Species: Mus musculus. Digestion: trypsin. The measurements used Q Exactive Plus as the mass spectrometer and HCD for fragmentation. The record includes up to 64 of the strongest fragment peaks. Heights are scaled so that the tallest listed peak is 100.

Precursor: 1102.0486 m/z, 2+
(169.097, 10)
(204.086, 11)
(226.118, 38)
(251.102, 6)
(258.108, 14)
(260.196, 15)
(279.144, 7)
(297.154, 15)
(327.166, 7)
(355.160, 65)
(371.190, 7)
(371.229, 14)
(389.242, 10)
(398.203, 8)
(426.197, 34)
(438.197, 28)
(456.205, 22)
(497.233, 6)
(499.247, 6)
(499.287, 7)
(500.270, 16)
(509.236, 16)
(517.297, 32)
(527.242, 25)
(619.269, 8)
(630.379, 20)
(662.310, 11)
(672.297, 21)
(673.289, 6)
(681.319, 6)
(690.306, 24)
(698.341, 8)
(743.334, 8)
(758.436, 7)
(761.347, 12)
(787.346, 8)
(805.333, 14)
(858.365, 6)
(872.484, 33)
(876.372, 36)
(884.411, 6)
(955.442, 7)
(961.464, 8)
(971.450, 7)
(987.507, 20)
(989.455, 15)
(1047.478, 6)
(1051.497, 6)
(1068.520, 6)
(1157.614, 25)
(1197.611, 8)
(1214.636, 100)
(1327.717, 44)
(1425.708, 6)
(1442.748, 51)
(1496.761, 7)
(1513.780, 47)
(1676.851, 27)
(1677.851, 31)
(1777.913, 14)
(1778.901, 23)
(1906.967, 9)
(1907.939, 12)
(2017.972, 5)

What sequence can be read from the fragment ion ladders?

Precursor: m/z 1102.0486; charge: 2+; neutral mass: 2202.083 Da.

y-ion ladder, read starting at the C-terminus, from H2O plus a proton (19.018):
y2 260.196: +241.178 = maybe K + L/I; order not shown
y3 389.242: +129.046 = E
y4 517.297: +128.055 = Q
y5 630.379: +113.082 = L/I
y6 758.436: +128.057 = Q
y7 872.484: +114.048 = N
y8 987.507: +115.023 = D
y10 1157.614: +170.107 = maybe A + V, or G + L/I; order not shown
y11 1214.636: +57.022 = G
y12 1327.717: +113.081 = L/I
y13 1442.748: +115.031 = D
y14 1513.780: +71.032 = A
y15 1676.851: +163.071 = Y
Difference between MH+ and the last y ion: 526.24 = an unassigned stretch

b ladder, starting at 1.007 for a proton, read from the N-terminus:
b2 169.097: +168.090 = maybe A + P; order not shown
b3 297.154: +128.057 = Q
b4 426.197: +129.043 = E
b5 527.242: +101.045 = T
b6 690.306: +163.064 = Y
b7 761.347: +71.041 = A
b8 876.372: +115.025 = D
b9 989.455: +113.083 = L/I

These steps get as far as [168.090 Da]QETYADLG[170.107 Da]DNQLQE[241.178 Da], leaving the gaps open. Leu and Ile weigh the same, so both are written L.

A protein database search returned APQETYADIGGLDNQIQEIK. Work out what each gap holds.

AP weighs 168.090, for the gap of 168.090.
GL weighs 170.106, for the gap of 170.107.
IK weighs 241.179, for the gap of 241.178.
Calculated mass 2202.080 Da; observed 2202.083 Da.

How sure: 99%
Fragment assignments:
169.10,b2+
226.12,PQ internal
258.11,QE internal
260.20,y2+
279.14,b3-H2O+
297.15,b3+
355.16,PQE internal
371.19,IQE internal
371.23,y3-H2O+
389.24,y3+
398.20,a4+
426.20,b4+
456.21,PQET internal
499.25,a5+
499.29,y4-H2O+
500.27,y4-NH3+
509.24,b5-H2O+
517.30,y4+
527.24,b5+
619.27,PQETY internal
630.38,y5+
662.31,a6+
672.30,b6-H2O+
673.29,b6-NH3+
690.31,b6+
743.33,b7-H2O+
758.44,y6+
761.35,b7+
858.37,b8-H2O+
872.48,y7+
876.37,b8+
961.46,a9+
971.45,b9-H2O+
987.51,y8+
989.46,b9+
1157.61,y10+
1197.61,y11-NH3+
1214.64,y11+
1327.72,y12+
1425.71,y13-NH3+
1442.75,y13+
1496.76,y14-NH3+
1513.78,y14+
1676.85,y15+
1677.85,y15+ iso1
2017.97,y18-NH3+